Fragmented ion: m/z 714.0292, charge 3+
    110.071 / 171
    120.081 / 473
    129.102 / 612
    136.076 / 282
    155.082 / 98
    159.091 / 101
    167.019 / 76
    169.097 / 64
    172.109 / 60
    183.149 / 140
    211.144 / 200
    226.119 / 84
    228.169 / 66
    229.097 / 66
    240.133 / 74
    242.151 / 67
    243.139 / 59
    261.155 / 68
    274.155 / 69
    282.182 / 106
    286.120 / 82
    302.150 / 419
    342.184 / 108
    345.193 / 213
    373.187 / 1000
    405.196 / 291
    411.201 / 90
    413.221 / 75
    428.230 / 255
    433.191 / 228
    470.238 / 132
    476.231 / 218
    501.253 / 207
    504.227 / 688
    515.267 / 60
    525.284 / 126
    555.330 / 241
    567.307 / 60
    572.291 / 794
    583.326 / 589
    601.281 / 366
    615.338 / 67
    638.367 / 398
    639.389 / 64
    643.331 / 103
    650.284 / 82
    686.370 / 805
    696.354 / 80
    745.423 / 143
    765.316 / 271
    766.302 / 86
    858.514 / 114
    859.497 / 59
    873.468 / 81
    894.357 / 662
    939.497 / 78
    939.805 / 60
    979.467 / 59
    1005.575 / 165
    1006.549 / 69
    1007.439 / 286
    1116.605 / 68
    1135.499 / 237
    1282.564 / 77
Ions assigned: 261.155 is y2 +KN; 745.423 is y6; 858.514 is y7 +L; 1005.575 is y8 +F; 373.187 is b3 +[Acetyl]-SRS; 650.284 is b5 +YN; 765.316 is b6 +D; 894.357 is b7 +E; 1007.439 is b8 +L; 504.227 is b8++; 1135.499 is b9 +Q; 1282.564 is b10 +F; 1116.605 is y9-NH3; 615.338 is y10-NH3++; 345.193 is a3; 120.081 is imm. F; 136.076 is imm. Y
Ranked matches:
#1 [Acetyl]-SRSYNDELQFLEKINKN - 99%
PTMs: acetylation on the N-terminus
Chemical formula: C93H146N26O32
Calculated monoisotopic mass: 2139.0596 Da
Explained intensity: 37%
Observed mass: 2139.066 Da

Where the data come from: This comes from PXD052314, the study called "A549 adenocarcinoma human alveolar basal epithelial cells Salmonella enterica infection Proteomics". Species listed for the study: Escherichia coli and Homo sapiens. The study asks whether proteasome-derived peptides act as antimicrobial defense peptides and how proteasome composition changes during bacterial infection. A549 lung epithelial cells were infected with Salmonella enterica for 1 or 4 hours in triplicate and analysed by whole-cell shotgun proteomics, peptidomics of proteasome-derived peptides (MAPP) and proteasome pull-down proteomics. Recorded for this sample: strain: A549; material: cells. No digest: the peptides were measured without adding a protease. Acquired on Orbitrap Exploris 480 with HCD.